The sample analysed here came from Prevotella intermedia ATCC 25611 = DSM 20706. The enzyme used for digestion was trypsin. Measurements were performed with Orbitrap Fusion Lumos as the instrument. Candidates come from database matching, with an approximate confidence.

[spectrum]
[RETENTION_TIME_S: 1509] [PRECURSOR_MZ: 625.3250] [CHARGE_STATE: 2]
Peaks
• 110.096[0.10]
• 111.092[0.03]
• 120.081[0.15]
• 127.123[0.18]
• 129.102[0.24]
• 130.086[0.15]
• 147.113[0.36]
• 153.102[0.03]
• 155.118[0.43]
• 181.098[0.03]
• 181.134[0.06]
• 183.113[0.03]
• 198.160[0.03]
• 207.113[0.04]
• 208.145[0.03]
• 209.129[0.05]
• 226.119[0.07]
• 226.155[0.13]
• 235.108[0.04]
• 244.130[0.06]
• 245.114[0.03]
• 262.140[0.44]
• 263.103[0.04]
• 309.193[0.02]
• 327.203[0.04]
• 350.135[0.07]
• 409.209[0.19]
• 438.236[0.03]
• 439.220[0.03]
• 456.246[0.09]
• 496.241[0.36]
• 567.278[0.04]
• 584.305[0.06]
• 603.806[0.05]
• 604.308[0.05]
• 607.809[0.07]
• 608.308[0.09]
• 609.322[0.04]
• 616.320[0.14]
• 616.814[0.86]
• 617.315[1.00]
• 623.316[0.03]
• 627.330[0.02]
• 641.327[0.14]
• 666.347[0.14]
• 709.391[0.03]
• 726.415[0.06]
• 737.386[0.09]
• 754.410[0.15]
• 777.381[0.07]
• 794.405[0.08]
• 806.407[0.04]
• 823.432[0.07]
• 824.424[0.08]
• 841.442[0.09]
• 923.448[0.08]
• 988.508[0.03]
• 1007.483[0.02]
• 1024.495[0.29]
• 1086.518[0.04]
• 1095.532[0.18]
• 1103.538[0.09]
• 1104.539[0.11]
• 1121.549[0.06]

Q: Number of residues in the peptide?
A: 11 residues.

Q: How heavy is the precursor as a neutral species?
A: 1248.635 Da, calculated as (m/z − 1.00728) × 2.

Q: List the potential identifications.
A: (+26)-KATEQGISFDK
Est. probability: 0.90
Runners-up: none in contention

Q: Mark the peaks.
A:
| m/z | ion |
|---|---|
| 120.081 | Imm-F |
| 127.123 | a1 |
| 129.102 | y1-H2O |
| 130.086 | y1-NH3 |
| 147.113 | y1 |
| 155.118 | b1 |
| 198.160 | a2 |
| 207.113 | internal SF-CO |
| 208.145 | b2-H2O |
| 209.129 | b2-NH3 |
| 226.155 | b2 |
| 235.108 | internal SF |
| 244.130 | y2-H2O |
| 245.114 | y2-NH3 |
| 262.140 | y2 |
| 263.103 | internal FD |
| 309.193 | b3-H2O |
| 327.203 | b3 |
| 350.135 | internal SFD |
| 409.209 | y3 |
| 438.236 | b4-H2O |
| 439.220 | b4-NH3 |
| 456.246 | b4 |
| 496.241 | y4 |
| 567.278 | b5-NH3 |
| 584.305 | b5 |
| 609.322 | y5 |
| 616.320 | prec-H2O²⁺ |
| 616.814 | prec-NH3²⁺ |
| 617.315 | prec-NH3²⁺ 13C |
| 623.316 | b6-H2O |
| 641.327 | b6 |
| 666.347 | y6 |
| 726.415 | a7 |
| 737.386 | b7-NH3 |
| 754.410 | b7 |
| 777.381 | y7-NH3 |
| 794.405 | y7 |
| 823.432 | b8-H2O |
| 824.424 | b8-NH3 |
| 841.442 | b8 |
| 923.448 | y8 |
| 988.508 | b9 |
| 1024.495 | y9 |
| 1086.518 | b10-NH3 |
| 1095.532 | y10 |
| 1103.538 | b10 |
| 1104.539 | b10 13C |

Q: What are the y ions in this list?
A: y1, y2, y3, y4, y5, y6, y7, y8, y9 and y10.

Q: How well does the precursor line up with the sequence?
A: The m/z calculates to 625.3248, so the error is +0.3 ppm.

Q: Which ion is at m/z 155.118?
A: Ion b1 is the peak at m/z 155.118: the first residue (K), charge 1+.

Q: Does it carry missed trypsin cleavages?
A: 1, namely after K1.